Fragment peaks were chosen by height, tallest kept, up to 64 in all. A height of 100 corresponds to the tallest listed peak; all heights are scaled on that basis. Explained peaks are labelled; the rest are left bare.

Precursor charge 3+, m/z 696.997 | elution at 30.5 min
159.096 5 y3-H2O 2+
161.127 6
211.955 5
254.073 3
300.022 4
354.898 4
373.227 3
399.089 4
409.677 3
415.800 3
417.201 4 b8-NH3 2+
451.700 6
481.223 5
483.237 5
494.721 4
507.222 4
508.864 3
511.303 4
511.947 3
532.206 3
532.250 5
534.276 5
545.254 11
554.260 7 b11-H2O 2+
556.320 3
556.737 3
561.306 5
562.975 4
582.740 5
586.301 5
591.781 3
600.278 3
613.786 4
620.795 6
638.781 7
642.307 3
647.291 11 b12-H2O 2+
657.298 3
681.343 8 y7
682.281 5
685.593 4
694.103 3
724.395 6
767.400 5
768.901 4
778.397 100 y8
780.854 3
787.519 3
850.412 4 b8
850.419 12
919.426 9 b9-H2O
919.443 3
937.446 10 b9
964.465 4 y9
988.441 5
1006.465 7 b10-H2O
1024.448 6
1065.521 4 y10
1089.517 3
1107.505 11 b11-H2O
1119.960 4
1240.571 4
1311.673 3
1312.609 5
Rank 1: SPIEHTGQSSTWPTTSGSTK
Certainty: fairly high
Monoisotopic mass: 2087.9760 Da
Share of listed intensity explained: 45%
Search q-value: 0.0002
From protein: Plasma protease C1 inhibitor (Serping1, Q6P734)
Protein positions: 53-72

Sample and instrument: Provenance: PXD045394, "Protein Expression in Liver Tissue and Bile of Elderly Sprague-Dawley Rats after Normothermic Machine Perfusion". The sample comes from Rattus norvegicus. Sample details: strain: Sprague-Dawley; material: liver tissue. Digested with trypsin. Acquisition instrument: impact II.